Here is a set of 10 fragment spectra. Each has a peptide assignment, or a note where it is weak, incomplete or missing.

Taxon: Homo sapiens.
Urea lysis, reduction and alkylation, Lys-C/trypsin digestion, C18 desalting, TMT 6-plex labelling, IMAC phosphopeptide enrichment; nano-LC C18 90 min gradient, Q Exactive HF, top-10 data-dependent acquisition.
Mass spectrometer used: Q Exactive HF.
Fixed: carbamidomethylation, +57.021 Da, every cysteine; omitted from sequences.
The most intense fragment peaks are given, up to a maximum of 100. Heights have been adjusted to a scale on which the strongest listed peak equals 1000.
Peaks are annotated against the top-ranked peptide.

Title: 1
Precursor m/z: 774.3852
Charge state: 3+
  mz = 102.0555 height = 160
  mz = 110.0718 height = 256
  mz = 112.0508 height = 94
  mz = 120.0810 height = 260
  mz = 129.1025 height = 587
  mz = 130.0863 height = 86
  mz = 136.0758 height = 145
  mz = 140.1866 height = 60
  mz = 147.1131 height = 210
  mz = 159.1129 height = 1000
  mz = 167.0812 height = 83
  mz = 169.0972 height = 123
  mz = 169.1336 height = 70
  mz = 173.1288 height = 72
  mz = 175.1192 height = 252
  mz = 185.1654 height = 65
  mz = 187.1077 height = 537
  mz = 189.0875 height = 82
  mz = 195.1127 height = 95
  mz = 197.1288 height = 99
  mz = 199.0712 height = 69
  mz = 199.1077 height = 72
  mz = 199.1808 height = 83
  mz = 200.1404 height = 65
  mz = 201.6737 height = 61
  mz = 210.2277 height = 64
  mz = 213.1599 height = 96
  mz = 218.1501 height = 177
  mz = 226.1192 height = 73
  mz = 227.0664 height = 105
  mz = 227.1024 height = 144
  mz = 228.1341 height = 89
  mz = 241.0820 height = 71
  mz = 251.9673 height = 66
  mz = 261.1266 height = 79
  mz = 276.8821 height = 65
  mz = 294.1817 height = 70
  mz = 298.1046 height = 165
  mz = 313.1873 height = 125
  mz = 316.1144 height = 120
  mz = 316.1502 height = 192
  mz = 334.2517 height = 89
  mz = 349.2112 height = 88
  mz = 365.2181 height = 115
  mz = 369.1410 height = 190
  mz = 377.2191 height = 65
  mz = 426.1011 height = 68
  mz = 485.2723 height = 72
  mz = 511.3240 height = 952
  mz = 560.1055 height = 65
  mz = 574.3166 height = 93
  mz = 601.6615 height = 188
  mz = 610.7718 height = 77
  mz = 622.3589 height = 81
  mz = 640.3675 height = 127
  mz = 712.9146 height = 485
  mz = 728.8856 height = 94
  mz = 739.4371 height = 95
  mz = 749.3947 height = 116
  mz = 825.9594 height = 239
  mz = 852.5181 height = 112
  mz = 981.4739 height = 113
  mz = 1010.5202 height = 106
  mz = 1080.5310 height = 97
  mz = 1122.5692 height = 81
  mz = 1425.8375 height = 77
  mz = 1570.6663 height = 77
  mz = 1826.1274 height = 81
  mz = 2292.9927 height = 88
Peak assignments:
147.11  y1
218.15  y2
159.11  y3++
511.32  y5
640.37  y6
739.44  y7
852.52  y8
712.91  y13++
825.96  y15++
187.11  b2
316.15  b3
129.10  y1-H2O
130.09  y1-NH3
200.14  y2-H2O
622.36  y6-H2O
169.10  b2-H2O
169.13  internal PV-CO
185.17  internal LV-CO
189.09  internal ST
195.11  internal PP
197.13  internal PV
199.11  internal PE-CO
213.16  internal LV
227.10  internal PE
261.13  internal IM[+15.9949]
294.18  internal PPV
313.19  internal PSK
365.22  internal PPVA
102.06  imm(E)
Peptide matches: {"SVESTS[+79.9663]PEPSKIM[+15.9949]LVEPPVAK": 0.75, "SVEST[+79.9663]SPEPSKIM[+15.9949]LVEPPVAK": 0.15, "SVES[+79.9663]TSPEPSKIM[+15.9949]LVEPPVAK": 0.10}
Localization is not certain.
Source protein: Protein SON (SON, P18583)
Observed mass: 2320.134 Da

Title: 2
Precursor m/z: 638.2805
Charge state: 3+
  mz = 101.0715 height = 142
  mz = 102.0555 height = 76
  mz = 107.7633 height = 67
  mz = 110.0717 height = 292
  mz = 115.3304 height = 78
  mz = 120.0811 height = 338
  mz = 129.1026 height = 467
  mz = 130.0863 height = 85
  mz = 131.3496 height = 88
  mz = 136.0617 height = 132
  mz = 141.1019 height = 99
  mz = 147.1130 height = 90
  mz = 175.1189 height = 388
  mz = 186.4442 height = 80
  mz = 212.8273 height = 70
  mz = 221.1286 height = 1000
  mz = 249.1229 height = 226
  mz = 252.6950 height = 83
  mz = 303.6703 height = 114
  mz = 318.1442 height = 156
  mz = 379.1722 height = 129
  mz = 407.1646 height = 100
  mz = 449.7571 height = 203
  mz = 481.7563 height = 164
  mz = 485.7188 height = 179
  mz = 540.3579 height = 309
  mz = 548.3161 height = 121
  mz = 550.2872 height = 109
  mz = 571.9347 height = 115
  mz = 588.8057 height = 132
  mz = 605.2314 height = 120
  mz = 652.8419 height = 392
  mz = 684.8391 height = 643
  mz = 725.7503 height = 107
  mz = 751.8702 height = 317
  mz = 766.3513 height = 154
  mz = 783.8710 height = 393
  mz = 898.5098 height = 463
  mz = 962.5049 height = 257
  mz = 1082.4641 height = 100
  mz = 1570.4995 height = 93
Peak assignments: no assignments
Peptide matches: none found
Observed mass: 1911.820 Da

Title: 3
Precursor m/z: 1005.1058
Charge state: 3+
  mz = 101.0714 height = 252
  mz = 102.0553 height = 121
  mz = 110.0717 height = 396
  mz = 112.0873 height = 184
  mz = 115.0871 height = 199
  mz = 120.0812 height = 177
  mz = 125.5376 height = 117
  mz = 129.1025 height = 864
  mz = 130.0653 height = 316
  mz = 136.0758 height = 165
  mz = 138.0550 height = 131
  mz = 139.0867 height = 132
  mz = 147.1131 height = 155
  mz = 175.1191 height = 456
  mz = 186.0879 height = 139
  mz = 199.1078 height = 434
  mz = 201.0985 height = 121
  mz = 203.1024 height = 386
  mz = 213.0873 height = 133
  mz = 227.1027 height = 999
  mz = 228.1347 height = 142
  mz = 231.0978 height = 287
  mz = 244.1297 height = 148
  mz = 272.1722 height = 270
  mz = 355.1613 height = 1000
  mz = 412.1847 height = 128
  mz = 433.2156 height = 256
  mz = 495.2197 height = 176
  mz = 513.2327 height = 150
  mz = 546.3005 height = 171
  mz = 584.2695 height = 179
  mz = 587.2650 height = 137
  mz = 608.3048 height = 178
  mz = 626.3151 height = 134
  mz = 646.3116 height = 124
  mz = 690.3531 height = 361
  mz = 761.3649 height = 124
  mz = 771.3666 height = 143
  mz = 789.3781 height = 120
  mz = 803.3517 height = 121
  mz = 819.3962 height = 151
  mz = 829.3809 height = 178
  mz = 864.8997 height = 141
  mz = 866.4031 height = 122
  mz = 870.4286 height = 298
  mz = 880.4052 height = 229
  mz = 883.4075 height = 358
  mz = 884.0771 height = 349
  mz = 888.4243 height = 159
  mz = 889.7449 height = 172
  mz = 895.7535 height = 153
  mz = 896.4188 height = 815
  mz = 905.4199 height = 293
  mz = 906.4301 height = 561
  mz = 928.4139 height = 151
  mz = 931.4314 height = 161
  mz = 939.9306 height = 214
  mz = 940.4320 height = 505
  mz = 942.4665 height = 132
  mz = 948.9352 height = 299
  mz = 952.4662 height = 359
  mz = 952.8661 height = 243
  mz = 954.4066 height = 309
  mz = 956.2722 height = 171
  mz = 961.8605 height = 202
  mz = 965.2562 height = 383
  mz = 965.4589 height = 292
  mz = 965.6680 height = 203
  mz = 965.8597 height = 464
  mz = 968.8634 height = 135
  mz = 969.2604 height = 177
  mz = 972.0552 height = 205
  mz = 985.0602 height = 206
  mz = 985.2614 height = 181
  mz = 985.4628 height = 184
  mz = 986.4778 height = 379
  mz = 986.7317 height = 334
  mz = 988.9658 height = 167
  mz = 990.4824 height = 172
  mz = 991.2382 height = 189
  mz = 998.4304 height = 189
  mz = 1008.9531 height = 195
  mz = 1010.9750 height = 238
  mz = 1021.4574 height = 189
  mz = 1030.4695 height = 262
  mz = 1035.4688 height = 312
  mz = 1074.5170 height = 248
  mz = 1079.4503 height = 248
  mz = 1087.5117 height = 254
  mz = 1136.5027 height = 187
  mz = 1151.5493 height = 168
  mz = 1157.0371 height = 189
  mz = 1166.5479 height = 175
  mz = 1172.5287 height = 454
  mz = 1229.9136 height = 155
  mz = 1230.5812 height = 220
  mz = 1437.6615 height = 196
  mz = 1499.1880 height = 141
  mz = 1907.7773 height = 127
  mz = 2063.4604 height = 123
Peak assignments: no assignments
Peptide matches: no confident match
Observed mass: 3012.296 Da

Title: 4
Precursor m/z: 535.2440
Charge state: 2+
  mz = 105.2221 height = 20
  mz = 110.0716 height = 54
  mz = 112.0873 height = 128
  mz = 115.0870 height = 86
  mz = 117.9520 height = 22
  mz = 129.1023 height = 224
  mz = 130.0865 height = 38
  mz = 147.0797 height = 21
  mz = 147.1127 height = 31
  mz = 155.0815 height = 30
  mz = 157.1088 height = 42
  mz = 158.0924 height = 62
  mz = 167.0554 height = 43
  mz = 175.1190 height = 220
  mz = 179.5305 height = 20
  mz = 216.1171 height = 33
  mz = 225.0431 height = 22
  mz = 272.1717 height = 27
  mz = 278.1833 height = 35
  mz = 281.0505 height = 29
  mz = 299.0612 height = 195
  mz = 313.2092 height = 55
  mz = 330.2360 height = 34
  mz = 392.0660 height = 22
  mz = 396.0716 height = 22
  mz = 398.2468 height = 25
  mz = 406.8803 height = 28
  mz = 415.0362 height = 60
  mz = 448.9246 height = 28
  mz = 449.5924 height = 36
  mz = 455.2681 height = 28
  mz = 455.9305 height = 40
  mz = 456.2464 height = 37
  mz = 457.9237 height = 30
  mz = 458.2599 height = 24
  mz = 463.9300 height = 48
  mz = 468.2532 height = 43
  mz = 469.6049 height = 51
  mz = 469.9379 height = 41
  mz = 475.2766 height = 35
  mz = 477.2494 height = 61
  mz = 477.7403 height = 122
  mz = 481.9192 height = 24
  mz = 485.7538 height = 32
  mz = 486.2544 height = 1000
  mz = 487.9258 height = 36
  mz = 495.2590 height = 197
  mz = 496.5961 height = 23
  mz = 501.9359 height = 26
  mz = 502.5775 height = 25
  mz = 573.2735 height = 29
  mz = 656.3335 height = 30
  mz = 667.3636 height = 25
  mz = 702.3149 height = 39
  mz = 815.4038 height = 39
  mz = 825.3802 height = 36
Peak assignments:
175.12  y1
157.11  y1-H2O
158.09  y1-NH3
573.27  y7-H3PO4
702.31  y8-H3PO4
815.40  y9-H3PO4
468.25  b4-H3PO4
486.25  p-H3PO4++
112.09  imm(R-NH3)
Peptide matches: {"RLES[+79.9663]SGAGGR": 0.70, "RLESS[+79.9663]GAGGR": 0.25}
Localization is not certain.
Source protein: Myeloid leukemia factor 2 (MLF2, Q15773)
Observed mass: 1068.473 Da

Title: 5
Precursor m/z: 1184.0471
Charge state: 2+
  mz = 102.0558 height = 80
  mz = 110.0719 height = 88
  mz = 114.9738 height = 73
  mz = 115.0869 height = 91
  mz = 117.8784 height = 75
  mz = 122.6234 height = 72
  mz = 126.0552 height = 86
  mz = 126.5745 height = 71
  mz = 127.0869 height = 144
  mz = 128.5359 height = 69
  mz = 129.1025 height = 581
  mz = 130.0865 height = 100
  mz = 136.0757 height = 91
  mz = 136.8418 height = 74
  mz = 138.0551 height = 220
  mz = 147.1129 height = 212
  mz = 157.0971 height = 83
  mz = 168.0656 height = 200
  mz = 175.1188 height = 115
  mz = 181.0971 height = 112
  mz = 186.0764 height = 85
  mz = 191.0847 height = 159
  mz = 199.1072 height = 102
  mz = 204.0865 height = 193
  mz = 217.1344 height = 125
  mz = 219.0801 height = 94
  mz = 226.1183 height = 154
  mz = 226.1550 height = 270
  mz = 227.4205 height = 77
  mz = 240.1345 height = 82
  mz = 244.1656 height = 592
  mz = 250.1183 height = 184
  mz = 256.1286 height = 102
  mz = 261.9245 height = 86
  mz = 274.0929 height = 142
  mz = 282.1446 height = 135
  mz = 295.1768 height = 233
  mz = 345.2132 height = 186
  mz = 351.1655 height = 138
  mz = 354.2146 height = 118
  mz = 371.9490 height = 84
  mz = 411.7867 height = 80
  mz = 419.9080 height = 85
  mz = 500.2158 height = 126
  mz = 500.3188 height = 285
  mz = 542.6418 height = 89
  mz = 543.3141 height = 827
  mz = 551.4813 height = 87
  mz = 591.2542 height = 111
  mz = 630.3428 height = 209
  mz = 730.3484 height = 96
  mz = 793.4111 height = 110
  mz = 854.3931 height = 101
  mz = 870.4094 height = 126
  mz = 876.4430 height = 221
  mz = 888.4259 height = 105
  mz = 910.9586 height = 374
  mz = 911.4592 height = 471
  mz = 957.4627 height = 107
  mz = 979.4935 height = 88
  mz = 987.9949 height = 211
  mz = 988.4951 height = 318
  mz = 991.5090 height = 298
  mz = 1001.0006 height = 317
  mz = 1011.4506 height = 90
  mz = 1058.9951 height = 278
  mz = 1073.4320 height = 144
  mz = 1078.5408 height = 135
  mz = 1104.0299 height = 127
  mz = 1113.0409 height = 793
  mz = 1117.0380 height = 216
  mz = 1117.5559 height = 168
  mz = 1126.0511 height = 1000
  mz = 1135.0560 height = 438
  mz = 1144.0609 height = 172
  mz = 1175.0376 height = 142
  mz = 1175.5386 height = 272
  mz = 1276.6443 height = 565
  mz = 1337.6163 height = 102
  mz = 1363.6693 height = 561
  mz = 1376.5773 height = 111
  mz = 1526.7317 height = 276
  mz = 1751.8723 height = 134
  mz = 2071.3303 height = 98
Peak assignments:
147.11  y1
244.17  y2
345.21  y3
543.31  y5
630.34  y6
793.41  y7
991.51  y9
1078.54  y10
1276.64  y12
1363.67  y13
1526.73  y14
1751.87  y16
876.44  y16++
1059.00  y19++
1376.58  b12
129.10  y1-H2O
130.09  y1-NH3
226.16  y2-H2O
910.96  y17-H3PO4++
1073.43  b9-H2O
1135.06  p-H3PO4++
1175.04  p-H2O++
1175.54  p-NH3++
591.25  internal PTS[+79.9663]PK
136.08  imm(Y)
911.46  y17-H3PO4++ isotope
Peptide matches: {"YSPTS[+79.9663]PKYSPTSPTYSPTTPK": 0.90, "YSPT[+79.9663]SPKYSPTSPTYSPTTPK": 0.05}
Localization is not certain.
Source protein: DNA-directed RNA polymerase II subunit RPB1 (POLR2A, P24928)
Observed mass: 2366.080 Da
Order not shown by the fragments: Y1-S2, P3-S5, P6-K7, P10-T11, P13-T14, P17-T18

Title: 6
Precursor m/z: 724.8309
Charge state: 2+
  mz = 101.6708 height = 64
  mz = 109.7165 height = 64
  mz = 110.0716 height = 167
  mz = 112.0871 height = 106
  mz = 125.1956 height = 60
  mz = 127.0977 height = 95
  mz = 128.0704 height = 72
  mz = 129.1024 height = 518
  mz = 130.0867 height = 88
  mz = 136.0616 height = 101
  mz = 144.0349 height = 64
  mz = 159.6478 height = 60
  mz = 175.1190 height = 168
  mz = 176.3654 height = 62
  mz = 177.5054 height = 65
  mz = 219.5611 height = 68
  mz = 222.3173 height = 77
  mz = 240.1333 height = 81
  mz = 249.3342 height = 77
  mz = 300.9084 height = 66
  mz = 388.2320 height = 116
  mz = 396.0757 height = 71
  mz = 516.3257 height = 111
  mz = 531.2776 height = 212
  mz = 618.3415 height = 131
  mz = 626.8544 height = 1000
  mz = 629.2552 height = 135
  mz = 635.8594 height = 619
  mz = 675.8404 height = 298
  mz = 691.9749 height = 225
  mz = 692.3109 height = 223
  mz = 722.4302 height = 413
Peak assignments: no assignments
Peptide matches: no peptide assigned
Observed mass: 1447.647 Da

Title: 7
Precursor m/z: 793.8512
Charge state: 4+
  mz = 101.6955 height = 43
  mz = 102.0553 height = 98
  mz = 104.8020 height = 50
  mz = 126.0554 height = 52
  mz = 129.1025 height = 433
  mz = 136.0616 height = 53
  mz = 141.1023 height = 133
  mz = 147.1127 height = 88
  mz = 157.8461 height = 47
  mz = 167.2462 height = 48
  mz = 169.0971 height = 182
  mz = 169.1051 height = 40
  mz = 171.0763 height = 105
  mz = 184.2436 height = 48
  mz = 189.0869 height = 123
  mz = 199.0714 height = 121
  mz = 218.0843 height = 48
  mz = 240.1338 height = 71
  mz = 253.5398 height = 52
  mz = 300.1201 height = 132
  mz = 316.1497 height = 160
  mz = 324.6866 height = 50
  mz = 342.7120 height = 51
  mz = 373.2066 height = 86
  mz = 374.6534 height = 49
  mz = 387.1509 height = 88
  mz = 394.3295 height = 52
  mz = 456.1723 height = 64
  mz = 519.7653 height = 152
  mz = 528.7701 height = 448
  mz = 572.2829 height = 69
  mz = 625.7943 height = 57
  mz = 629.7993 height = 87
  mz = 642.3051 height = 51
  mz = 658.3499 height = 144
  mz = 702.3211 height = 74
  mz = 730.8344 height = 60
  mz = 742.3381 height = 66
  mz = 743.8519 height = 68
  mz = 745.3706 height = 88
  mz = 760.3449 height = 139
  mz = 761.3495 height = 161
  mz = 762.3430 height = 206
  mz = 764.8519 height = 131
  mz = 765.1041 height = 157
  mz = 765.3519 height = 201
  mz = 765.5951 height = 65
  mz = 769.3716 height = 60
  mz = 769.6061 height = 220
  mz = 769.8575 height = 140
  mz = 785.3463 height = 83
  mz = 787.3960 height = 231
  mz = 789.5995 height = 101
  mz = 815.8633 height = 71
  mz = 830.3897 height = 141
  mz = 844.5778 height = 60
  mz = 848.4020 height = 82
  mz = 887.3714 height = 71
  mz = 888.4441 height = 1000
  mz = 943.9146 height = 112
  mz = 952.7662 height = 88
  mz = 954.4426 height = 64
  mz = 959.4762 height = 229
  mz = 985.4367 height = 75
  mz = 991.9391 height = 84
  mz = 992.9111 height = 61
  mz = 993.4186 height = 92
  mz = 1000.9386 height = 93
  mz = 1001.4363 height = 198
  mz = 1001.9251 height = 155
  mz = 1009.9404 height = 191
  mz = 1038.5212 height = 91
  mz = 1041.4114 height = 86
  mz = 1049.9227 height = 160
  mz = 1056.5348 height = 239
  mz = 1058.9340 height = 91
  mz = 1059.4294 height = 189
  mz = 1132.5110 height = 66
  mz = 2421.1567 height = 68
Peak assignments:
147.11  y1
373.21  y3
658.35  y5
787.40  y6
888.44  y7
959.48  y8
1056.53  y9
528.77  y9++
815.86  y14++
848.40  b8
1058.93  b19++
129.10  y1-H2O
1038.52  y9-H2O
519.77  y9-H2O++
199.07  b2-H2O
300.12  b3-H2O
387.15  b4-H2O
830.39  b8-H2O
1132.51  b11-H3PO4
992.91  b18-H2O++
1009.94  b19-H3PO4++
1049.92  b19-H2O++
102.06  a1
189.09  a2
789.60  p-NH3++++
141.10  internal PA-CO
169.10  internal PA
993.42  b18-H2O++ isotope
1059.43  b19++ isotope
Peptide matches: {"ESTSSEKVSQS[+79.9663]PSKDSEENPATEERPEK": 0.60, "ESTSSEKVSQSPS[+79.9663]KDSEENPATEERPEK": 0.10, "ESTSSEKVS[+79.9663]QSPSKDSEENPATEERPEK": 0.10}
Localization is not certain.
Observed mass: 3171.376 Da

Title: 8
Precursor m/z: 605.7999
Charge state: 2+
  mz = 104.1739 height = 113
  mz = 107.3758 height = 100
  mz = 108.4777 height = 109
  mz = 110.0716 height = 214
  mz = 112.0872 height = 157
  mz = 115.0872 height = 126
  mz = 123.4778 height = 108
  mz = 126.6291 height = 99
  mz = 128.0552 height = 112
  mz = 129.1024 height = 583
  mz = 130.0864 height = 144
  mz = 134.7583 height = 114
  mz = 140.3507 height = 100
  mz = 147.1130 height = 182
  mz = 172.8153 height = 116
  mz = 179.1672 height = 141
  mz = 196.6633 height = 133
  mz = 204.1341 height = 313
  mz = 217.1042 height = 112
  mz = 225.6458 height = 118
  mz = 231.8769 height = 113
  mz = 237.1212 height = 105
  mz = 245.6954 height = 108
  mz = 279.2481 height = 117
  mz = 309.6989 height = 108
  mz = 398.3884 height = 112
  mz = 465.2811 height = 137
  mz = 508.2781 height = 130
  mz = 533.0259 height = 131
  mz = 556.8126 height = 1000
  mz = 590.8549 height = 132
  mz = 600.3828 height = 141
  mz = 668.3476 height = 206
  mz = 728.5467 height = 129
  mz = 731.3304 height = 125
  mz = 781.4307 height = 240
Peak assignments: no assignments
Peptide matches: no peptide assigned
Observed mass: 1209.585 Da

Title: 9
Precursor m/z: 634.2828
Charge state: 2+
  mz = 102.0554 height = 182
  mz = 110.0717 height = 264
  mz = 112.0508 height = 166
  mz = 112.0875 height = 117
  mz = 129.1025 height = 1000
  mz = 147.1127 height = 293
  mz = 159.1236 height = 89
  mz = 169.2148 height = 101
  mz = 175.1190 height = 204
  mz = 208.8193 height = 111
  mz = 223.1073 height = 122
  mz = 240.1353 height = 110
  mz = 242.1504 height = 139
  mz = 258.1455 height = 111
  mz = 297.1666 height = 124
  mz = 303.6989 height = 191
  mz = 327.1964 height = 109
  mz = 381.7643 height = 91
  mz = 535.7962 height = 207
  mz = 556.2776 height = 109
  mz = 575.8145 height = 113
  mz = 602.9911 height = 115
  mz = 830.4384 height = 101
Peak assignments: no assignments
Peptide matches: no reliable match
Observed mass: 1266.551 Da

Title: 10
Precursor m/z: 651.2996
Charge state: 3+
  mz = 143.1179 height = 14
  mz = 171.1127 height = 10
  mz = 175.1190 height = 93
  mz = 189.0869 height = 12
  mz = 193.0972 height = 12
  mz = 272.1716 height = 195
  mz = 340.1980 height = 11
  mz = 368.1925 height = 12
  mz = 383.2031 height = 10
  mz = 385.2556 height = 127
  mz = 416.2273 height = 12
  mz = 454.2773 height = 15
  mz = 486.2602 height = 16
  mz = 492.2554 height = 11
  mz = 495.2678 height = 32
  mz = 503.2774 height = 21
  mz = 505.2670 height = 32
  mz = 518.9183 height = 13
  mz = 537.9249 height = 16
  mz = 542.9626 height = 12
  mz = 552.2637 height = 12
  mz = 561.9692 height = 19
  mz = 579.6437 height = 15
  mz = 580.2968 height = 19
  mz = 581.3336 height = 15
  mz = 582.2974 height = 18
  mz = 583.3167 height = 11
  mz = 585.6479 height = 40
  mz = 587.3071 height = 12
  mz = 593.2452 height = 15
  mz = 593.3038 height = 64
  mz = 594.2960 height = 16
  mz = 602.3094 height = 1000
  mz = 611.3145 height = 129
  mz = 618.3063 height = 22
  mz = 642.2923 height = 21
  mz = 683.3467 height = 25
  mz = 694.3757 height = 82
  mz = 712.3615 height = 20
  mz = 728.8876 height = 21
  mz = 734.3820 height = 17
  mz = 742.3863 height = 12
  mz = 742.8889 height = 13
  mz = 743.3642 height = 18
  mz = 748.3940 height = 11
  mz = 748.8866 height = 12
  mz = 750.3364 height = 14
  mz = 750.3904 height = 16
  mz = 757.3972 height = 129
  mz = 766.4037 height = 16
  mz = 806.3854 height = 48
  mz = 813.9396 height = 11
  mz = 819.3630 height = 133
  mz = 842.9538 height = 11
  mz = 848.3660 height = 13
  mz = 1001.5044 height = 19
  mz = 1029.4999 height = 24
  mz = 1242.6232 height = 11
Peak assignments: no assignments
Peptide matches: not identified
Observed mass: 1950.877 Da